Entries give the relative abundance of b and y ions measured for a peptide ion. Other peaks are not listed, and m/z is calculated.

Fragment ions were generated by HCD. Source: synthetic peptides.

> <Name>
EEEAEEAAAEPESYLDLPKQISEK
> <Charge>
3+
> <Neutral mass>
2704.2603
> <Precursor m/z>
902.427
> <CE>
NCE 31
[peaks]
[147.113,17.6%] <y1+>
[259.092,89.2%] <b2+>
[276.155,8.1%] <y2+>
[363.187,37.3%] <y3+>
[388.135,46.5%] <b3+>
[459.172,31.6%] <b4+>
[476.271,16.8%] <y4+>
[588.215,22.3%] <b5+>
[604.330,12.3%] <y5+>
[667.372,3.4%] <y11++>
[710.888,16.5%] <y12++>
[717.257,8.3%] <b6+>
[732.425,4.1%] <y6+>
[775.409,4.5%] <y13++>
[788.294,8.9%] <b7+>
[823.935,100.0%] <y14++>
[829.478,90.8%] <y7+>
[859.332,4.5%] <b8+>
[888.457,16.2%] <y15++>
[923.975,19.5%] <y16++>
[942.562,37.8%] <y8+>
[959.494,17.2%] <y17++>
[995.012,12.6%] <y18++>
[1057.589,29.2%] <y9+>
[1170.673,22.2%] <y10+>
[1333.736,10.1%] <y11+>
[1420.768,14.2%] <y12+>
[1646.864,26.6%] <y14+>

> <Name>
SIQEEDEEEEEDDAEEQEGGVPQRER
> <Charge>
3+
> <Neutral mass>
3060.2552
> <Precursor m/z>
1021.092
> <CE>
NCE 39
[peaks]
[175.119,54.4%] <y1+>
[201.123,9.7%] <b2+>
[304.162,14.5%] <y2+>
[329.182,7.1%] <b3+>
[343.191,14.9%] <y5++>
[449.746,31.8%] <y8++>
[458.225,5.2%] <b4+>
[578.297,12.9%] <y10++>
[642.818,22.4%] <y11++>
[685.374,26.7%] <y5+>
[707.339,13.0%] <y12++>
[742.858,100.0%] <y13++>
[800.372,58.1%] <y14++>
[841.464,4.8%] <y7+>
[857.885,11.5%] <y15++>
[898.485,21.8%] <y8+>
[922.406,9.9%] <y16++>
[986.928,12.4%] <y17++>
[1051.449,8.7%] <y18++>
[1115.970,11.5%] <y19++>
[1180.491,10.4%] <y20++>
[1238.005,5.0%] <y21++>
[1302.526,5.0%] <y22++>

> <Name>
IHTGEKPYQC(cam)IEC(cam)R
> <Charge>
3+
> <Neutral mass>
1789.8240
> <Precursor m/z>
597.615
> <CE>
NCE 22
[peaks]
[175.119,0.5%] <y1+>
[251.150,36.7%] <b2+>
[335.150,3.9%] <y2+>
[352.198,5.2%] <b3+>
[369.157,0.4%] <y5++>
[433.186,0.6%] <y6++>
[463.740,0.9%] <b8++>
[464.192,1.5%] <y3+>
[527.769,2.0%] <b9++>
[538.262,0.6%] <b5+>
[563.244,3.0%] <y8++>
[577.276,2.3%] <y4+>
[607.785,1.7%] <b10++>
[627.292,2.0%] <y9++>
[664.327,0.9%] <b11++>
[666.357,0.8%] <b6+>
[691.813,0.8%] <y10++>
[720.324,16.9%] <y11++>
[728.848,3.4%] <b12++>
[737.307,3.6%] <y5+>
[770.848,100.0%] <y12++>
[839.377,1.3%] <y13++>
[865.365,1.0%] <y6+>
[1125.482,2.8%] <y8+>

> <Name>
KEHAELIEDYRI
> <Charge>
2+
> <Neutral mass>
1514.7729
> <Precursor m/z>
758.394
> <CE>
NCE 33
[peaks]
[132.102,1.3%] <y1+>
[258.145,7.8%] <b2+>
[288.203,4.5%] <y2+>
[395.204,17.3%] <b3+>
[451.266,100.0%] <y3+>
[466.241,10.2%] <b4+>
[566.293,8.6%] <y4+>
[595.283,10.2%] <b5+>
[629.825,39.4%] <y10++>
[692.846,3.3%] <b11++>
[694.346,4.5%] <y11++>
[695.336,19.1%] <y5+>
[708.367,8.6%] <b6+>
[808.420,27.2%] <y6+>
[821.452,5.2%] <b7+>
[921.504,20.6%] <y7+>
[950.494,2.1%] <b8+>
[1050.547,31.7%] <y8+>
[1065.521,13.7%] <b9+>
[1121.584,39.3%] <y9+>
[1258.643,8.9%] <y10+>
[1387.685,2.1%] <y11+>

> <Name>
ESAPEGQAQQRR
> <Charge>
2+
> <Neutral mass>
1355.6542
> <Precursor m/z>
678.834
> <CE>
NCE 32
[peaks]
[175.119,26.6%] <y1+>
[217.082,6.3%] <b2+>
[393.720,4.0%] <y6++>
[422.231,86.5%] <y7++>
[535.279,66.9%] <y9++>
[570.797,26.7%] <y10++>
[614.313,100.0%] <y11++>
[658.374,3.8%] <y5+>
[843.454,4.3%] <y7+>
[1069.550,9.2%] <y9+>
[1182.550,14.6%] <b11+>

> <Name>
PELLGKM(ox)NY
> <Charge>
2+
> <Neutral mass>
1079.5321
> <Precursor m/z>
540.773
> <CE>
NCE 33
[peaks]
[182.081,33.8%] <y1+>
[227.103,100.0%] <b2+>
[296.124,14.6%] <y2+>
[340.187,49.4%] <b3+>
[443.159,9.1%] <y3+>
[450.236,5.5%] <b8++>
[453.271,7.1%] <b4+>
[571.254,7.6%] <y4+>
[628.276,30.5%] <y5+>
[638.387,4.1%] <b6+>
[741.360,21.8%] <y6+>
[854.444,28.0%] <y7+>
[899.466,9.6%] <b8+>
[983.487,9.1%] <y8+>

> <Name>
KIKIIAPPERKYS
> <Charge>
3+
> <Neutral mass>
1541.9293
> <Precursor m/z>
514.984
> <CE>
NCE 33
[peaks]
[106.050,3.3%] <y1+>
[242.186,12.0%] <b2+>
[269.113,3.2%] <y2+>
[277.158,2.1%] <y4++>
[298.728,0.8%] <b5++>
[334.247,2.1%] <b6++>
[370.281,3.5%] <b3+>
[382.773,8.1%] <b7++>
[390.206,10.8%] <y6++>
[397.208,1.0%] <y3+>
[431.300,0.5%] <b8++>
[438.732,100.0%] <y7++>
[474.251,9.8%] <y8++>
[483.365,5.0%] <b4+>
[530.793,5.3%] <y9++>
[553.309,3.6%] <y4+>
[573.872,0.6%] <b10++>
[587.335,6.4%] <y10++>
[596.449,4.3%] <b5+>
[637.919,1.7%] <b11++>
[651.382,18.3%] <y11++>
[667.487,20.8%] <b6+>
[682.352,5.0%] <y5+>
[707.924,4.5%] <y12++>
[719.451,1.2%] <b12++>
[779.405,71.5%] <y6+>
[876.457,53.5%] <y7+>
[947.495,14.0%] <y8+>
[1060.579,8.5%] <y9+>
[1173.663,3.5%] <y10+>

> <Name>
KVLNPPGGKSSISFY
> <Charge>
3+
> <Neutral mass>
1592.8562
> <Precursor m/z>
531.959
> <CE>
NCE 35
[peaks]
[182.081,100.0%] <y1+>
[228.171,3.8%] <b2+>
[329.150,17.8%] <y2+>
[341.255,9.3%] <b3+>
[455.298,18.8%] <b4+>
[489.790,2.6%] <b10++>
[521.764,0.5%] <y10++>
[533.306,2.4%] <b11++>
[552.350,6.2%] <b5+>
[570.290,1.6%] <y11++>
[589.848,1.0%] <b12++>
[633.364,3.6%] <b13++>
[649.403,1.5%] <b6+>
[706.898,1.5%] <b14++>
[831.425,0.5%] <y7+>
[891.541,1.2%] <b9+>
[945.468,1.5%] <y9+>
[978.573,1.3%] <b10+>
[1042.520,1.5%] <y10+>
[1065.605,0.7%] <b11+>

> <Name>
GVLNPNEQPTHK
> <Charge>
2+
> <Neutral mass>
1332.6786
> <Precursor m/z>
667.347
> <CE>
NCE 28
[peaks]
[147.113,3.4%] <y1+>
[157.097,9.6%] <b2+>
[270.181,16.0%] <b3+>
[284.172,2.2%] <y2+>
[384.224,8.0%] <b4+>
[385.219,1.5%] <y3+>
[427.212,0.8%] <y7++>
[475.738,39.0%] <y8++>
[481.277,0.8%] <b5+>
[482.272,18.7%] <y4+>
[532.760,19.8%] <y9++>
[589.302,11.3%] <y10++>
[610.331,2.7%] <y5+>
[724.362,0.8%] <b7+>
[739.373,5.0%] <y6+>
[852.421,2.3%] <b8+>
[853.416,7.8%] <y7+>
[950.469,100.0%] <y8+>
[1064.512,24.6%] <y9+>
[1177.596,5.0%] <y10+>
[1187.580,1.8%] <b11+>

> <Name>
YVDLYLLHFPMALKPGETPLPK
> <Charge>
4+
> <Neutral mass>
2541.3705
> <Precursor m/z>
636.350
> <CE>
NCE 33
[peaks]
[147.113,6.6%] <y1+>
[244.166,76.8%] <y2+>
[263.139,41.9%] <b2+>
[357.250,1.6%] <y3+>
[378.166,28.3%] <b3+>
[419.737,45.7%] <y8++>
[454.302,15.3%] <y4+>
[460.264,3.6%] <y13+++>
[483.785,11.4%] <y9++>
[491.250,4.5%] <b4+>
[509.274,1.5%] <b8++>
[540.327,0.8%] <y10++>
[554.973,4.6%] <y15+++>
[555.350,6.4%] <y5+>
[575.845,2.0%] <y11++>
[582.808,0.7%] <b9++>
[592.667,2.4%] <y16+++>
[630.362,5.3%] <y17+++>
[641.365,2.1%] <y12++>
[654.313,1.2%] <b5+>
[684.393,2.2%] <y6+>
[684.717,9.4%] <y18+++>
[689.892,23.9%] <y13++>
[722.411,5.3%] <y19+++>
[741.414,9.7%] <y7+>
[760.754,26.7%] <y20+++>
[763.426,17.8%] <y14++>
[767.397,1.9%] <b6+>
[793.776,5.4%] <y21+++>
[831.955,17.1%] <y15++>
[838.467,100.0%] <y8+>
[888.497,10.3%] <y16++>
[945.039,5.3%] <y17++>
[966.562,7.7%] <y9+>
[1017.540,1.3%] <b8+>
[1026.571,4.2%] <y18++>
[1079.646,2.4%] <y10+>
[1150.683,1.8%] <y11+>
[1164.609,1.5%] <b9+>
[1281.724,0.9%] <y12+>
[1378.776,9.3%] <y13+>
[1525.845,1.0%] <y14+>

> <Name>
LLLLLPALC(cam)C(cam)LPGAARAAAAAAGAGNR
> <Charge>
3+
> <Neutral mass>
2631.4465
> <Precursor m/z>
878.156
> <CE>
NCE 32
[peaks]
[175.119,5.5%] <y1+>
[227.175,27.5%] <b2+>
[340.259,44.2%] <b3+>
[346.183,0.6%] <y3+>
[453.344,21.7%] <b4+>
[474.242,1.0%] <y5+>
[545.279,0.6%] <y6+>
[566.428,2.7%] <b5+>
[616.316,0.8%] <y7+>
[628.334,1.1%] <y15++>
[676.861,6.4%] <y16++>
[687.353,1.0%] <y8+>
[733.403,2.1%] <y17++>
[734.517,0.5%] <b7+>
[758.390,0.5%] <y9+>
[813.418,3.6%] <y18++>
[893.433,7.9%] <y19++>
[900.465,1.0%] <y11+>
[949.975,4.9%] <y20++>
[985.494,4.6%] <y21++>
[1034.020,100.0%] <y22++>
[1090.562,13.8%] <y23++>
[1147.104,4.6%] <y24++>
[1203.646,3.0%] <y25++>
[1255.661,0.7%] <y15+>

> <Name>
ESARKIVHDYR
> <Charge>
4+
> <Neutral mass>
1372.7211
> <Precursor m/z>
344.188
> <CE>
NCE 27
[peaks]
[175.119,96.7%] <y1+>
[268.145,16.6%] <y6+++>
[295.638,34.6%] <y4++>
[338.182,100.0%] <y2+>
[343.203,9.8%] <b6++>
[345.172,23.6%] <y5++>
[362.877,19.9%] <y8+++>
[386.556,34.7%] <y9+++>
[401.714,6.1%] <y6++>
[415.567,72.5%] <y10+++>
[453.209,68.8%] <y3+>
[461.267,3.6%] <b8++>
[465.761,7.4%] <y7++>
[518.780,3.7%] <b9++>
[590.268,22.0%] <y4+>
[689.337,11.0%] <y5+>

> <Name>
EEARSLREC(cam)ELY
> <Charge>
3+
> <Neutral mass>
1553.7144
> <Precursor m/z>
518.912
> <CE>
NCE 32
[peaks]
[182.081,43.1%] <y1+>
[259.092,0.7%] <b2+>
[295.165,3.0%] <y2+>
[421.728,1.2%] <b7++>
[486.249,2.9%] <b8++>
[566.264,8.8%] <b9++>
[573.263,0.2%] <b5+>
[630.786,100.0%] <b10++>
[648.822,2.3%] <y10++>
[686.347,0.3%] <b6+>
[687.328,19.4%] <b11++>
[713.343,0.7%] <y11++>
[842.448,0.1%] <b7+>
[1260.564,0.3%] <b10+>